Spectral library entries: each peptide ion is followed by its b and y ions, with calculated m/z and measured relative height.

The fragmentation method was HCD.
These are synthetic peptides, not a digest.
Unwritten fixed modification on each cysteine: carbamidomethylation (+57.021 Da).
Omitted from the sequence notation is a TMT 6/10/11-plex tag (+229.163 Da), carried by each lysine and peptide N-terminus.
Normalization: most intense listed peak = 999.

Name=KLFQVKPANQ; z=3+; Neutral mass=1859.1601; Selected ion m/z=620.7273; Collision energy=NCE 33
(147.076, 180) "y1"
(261.119, 180) "y2"
(294.218, 130) "b1++"
(332.156, 30) "y3"
(350.760, 190) "b2++"
(424.294, 370) "b3++"
(429.209, 679) "y4"
(488.323, 559) "b4++"
(537.857, 270) "b5++"
(587.428, 80) "b1"
(700.512, 30) "b2"
(716.486, 999) "b6++"
(786.467, 220) "y5"
(800.531, 80) "b8++"
(847.581, 30) "b3"
(857.553, 130) "b9++"
(885.536, 110) "y6"
(975.639, 50) "b4"
(1013.594, 80) "y7"
(1074.708, 40) "b5"
(1160.662, 40) "y8"
//

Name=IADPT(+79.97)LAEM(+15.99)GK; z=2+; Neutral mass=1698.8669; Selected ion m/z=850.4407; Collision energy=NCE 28
(343.254, 140) "b1"
(376.276, 90) "y1"
(414.291, 90) "b2"
(433.297, 40) "y2"
(529.318, 999) "b3"
(580.333, 20) "y3"
(780.412, 50) "y5"
(893.496, 70) "y6"
(1120.549, 20) "b8"
(1171.563, 100) "y8"
(1357.627, 10) "y10"
//

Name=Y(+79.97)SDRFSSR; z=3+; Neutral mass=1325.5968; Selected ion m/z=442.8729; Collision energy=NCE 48
(175.119, 999) "y1"
(262.151, 240) "y2"
(326.680, 190) "y5++"
(349.183, 689) "y3"
(416.184, 80) "b4++"
(427.709, 90) "y7++"
(473.200, 340) "b1"
(496.251, 490) "y4"
(560.232, 120) "b2"
(675.259, 310) "b3"
//

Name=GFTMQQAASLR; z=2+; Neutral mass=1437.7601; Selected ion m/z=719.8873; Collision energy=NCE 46
(175.119, 999) "y1"
(287.192, 440) "b1"
(288.203, 110) "y2"
(375.235, 70) "y3"
(434.260, 310) "b2"
(446.272, 80) "y4"
(517.309, 260) "y5"
(535.308, 869) "b3"
(645.368, 50) "y6"
(666.348, 579) "b4"
(773.426, 50) "y7"
(794.407, 390) "b5"
(904.467, 80) "y8"
(922.465, 170) "b6"
(993.503, 70) "b7"
(1005.515, 60) "y9"
(1064.540, 40) "b8"
(1152.583, 20) "y10"
//

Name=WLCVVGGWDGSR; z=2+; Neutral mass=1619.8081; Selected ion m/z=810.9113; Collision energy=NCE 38
(175.119, 280) "y1"
(262.151, 20) "y2"
(319.172, 999) "y3"
(416.250, 400) "b1"
(434.199, 40) "y4"
(529.334, 190) "b2"
(677.300, 40) "y6"
(689.364, 290) "b3"
(734.322, 140) "y7"
(788.433, 240) "b4"
(833.390, 120) "y8"
(887.501, 140) "b5"
(932.458, 50) "y9"
(944.523, 70) "b6"
(1001.544, 110) "b7"
(1092.489, 160) "y10"
(1205.573, 170) "y11"
(1302.650, 110) "b9"
(1446.704, 30) "b11"
//

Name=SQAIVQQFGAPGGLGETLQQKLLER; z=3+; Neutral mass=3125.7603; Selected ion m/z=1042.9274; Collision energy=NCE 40
(175.119, 200) "y1"
(304.162, 30) "y2"
(317.202, 110) "b1"
(445.261, 290) "b2"
(516.298, 779) "b3"
(530.330, 80) "y4"
(628.898, 20) "y8++"
(629.382, 999) "b4"
(679.422, 50) "y9++"
(728.450, 629) "b5"
(772.454, 50) "y11++"
(828.996, 30) "y12++"
(856.509, 350) "b6"
(857.507, 140) "y13++"
(886.017, 30) "y14++"
(887.588, 30) "y5"
(934.544, 330) "y15++"
(984.568, 220) "b7"
(998.573, 70) "y17++"
(1015.646, 50) "y6"
(1072.107, 30) "y18++"
(1131.636, 60) "b8"
(1143.705, 70) "y7"
(1188.657, 140) "b9"
(1256.789, 60) "y8"
(1259.695, 80) "b10"
(1357.836, 90) "y9"
(1486.879, 40) "y10"
(1543.901, 120) "y11"
(1656.985, 20) "y12"
(1771.027, 70) "y14"
(1868.080, 220) "y15"
(1996.139, 40) "y17"
//

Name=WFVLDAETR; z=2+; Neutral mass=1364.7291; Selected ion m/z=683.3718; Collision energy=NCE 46
(175.119, 679) "y1"
(276.167, 999) "y2"
(405.209, 60) "y3"
(416.250, 579) "b1"
(476.246, 709) "y4"
(563.318, 599) "b2"
(591.273, 60) "y5"
(662.386, 350) "b3"
(704.357, 50) "y6"
(775.470, 70) "b4"
(803.426, 50) "y7"
(890.497, 290) "b5"
(950.494, 60) "y8"
(961.534, 30) "b6"
//

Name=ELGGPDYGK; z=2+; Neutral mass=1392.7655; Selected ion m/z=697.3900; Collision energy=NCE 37
(359.213, 999) "b1"
(376.276, 220) "y1"
(433.297, 350) "y2"
(472.297, 380) "b2"
(529.318, 300) "b3"
(586.340, 330) "b4"
(596.361, 859) "y3"
(683.393, 40) "b5"
(711.387, 60) "y4"
(798.419, 829) "b6"
(808.440, 290) "y5"
(865.462, 260) "y6"
(922.483, 529) "y7"
(961.483, 120) "b7"
(1018.504, 100) "b8"
(1035.567, 380) "y8"
//